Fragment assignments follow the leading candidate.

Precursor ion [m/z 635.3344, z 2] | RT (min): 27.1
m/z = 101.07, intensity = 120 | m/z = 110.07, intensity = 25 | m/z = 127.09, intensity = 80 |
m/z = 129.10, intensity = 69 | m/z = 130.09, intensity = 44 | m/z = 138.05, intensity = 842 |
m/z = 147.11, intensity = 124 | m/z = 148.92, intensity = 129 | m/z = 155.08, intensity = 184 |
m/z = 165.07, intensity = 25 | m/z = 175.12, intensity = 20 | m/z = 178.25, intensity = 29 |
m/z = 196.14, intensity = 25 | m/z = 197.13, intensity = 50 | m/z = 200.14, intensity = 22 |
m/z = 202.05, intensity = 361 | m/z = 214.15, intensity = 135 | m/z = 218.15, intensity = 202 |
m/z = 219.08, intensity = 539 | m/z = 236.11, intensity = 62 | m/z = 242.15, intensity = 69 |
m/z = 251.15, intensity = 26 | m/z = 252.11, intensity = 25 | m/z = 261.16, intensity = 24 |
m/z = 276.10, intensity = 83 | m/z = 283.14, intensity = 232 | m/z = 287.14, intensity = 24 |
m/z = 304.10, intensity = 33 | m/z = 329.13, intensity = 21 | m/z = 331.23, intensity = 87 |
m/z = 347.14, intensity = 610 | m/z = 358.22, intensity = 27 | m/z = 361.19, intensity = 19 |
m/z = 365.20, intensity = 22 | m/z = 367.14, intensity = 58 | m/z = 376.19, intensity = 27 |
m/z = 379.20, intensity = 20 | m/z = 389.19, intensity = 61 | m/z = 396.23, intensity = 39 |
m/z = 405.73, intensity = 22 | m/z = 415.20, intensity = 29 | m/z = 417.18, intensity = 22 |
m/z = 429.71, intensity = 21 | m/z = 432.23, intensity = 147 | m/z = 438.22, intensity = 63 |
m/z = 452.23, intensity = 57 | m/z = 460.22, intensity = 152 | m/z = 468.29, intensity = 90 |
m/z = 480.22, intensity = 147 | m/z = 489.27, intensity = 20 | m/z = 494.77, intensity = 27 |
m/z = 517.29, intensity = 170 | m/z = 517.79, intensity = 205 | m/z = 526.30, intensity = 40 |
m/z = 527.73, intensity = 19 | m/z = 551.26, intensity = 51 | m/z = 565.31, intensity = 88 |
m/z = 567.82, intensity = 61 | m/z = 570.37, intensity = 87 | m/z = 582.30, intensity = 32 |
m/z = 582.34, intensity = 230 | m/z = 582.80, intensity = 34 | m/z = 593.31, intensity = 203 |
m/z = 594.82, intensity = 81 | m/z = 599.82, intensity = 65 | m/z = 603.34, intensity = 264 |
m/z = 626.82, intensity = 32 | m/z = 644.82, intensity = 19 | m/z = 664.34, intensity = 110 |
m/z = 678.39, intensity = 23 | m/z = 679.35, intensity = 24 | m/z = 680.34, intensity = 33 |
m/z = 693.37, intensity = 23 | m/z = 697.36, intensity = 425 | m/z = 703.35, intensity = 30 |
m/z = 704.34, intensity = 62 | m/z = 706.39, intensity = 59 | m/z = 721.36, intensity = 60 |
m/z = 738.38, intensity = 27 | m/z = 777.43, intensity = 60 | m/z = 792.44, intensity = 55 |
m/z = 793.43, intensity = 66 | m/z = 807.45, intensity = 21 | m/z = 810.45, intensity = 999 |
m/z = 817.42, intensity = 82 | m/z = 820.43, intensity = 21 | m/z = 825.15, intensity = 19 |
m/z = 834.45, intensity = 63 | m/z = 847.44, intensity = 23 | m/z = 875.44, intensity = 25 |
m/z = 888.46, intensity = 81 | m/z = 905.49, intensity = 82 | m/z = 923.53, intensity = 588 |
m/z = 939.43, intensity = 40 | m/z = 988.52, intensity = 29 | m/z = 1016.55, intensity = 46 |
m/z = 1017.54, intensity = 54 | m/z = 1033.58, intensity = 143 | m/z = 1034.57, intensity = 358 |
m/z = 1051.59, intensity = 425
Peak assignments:
147.11: y1
218.15: y2
331.23: y3
468.29: y4
582.34: y5
697.36: y6
810.45: y7
405.73: y7++
923.53: y8
1051.59: y9
526.30: y9++
599.82: y10++
219.08: b2
347.14: b3
460.22: b4
939.43: b8
129.10: y1-H2O
130.09: y1-NH3
200.14: y2-H2O
565.31: y5-NH3
679.35: y6-H2O
680.34: y6-NH3
792.44: y7-H2O
793.43: y7-NH3
1033.58: y9-H2O
1034.57: y9-NH3
517.29: y9-H2O++
517.79: y9-NH3++
567.82: y10-CH4SO++
155.08: b2-CH4SO
283.14: b3-CH4SO
329.13: b3-H2O
396.23: b4-CH4SO
738.38: b7-CH4SO
875.44: b8-CH4SO
988.52: b9-CH4SO
432.23: a4
603.34: prec-CH4SO++
626.82: prec-NH3++
214.15: int QI-CO
242.15: int QI
251.15: int HL
252.11: int NH
276.10: int M(+15.99)Q
365.20: int NHL
367.14: int DNH
389.19: int M(+15.99)QI
480.22: int IDNH
101.07: Imm-Q
110.07: Imm-H
Best hit: AM(+15.99)QIIDNHLAK - secure
Mods: oxidation on M2 | Elemental formula: C54H92N16O17S | Monoisotopic mass: 1268.6547 Da | Precursor error: -0.4 ppm | Bonds covered: 10 of 10

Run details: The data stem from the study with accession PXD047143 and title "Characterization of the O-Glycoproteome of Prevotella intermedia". The sample under study is from Prevotella intermedia ATCC 25611 = DSM 20706. Recorded for this sample: strain: ATCC 25611. The enzyme used for digestion was trypsin. Instrument for these spectra: Orbitrap Fusion Lumos.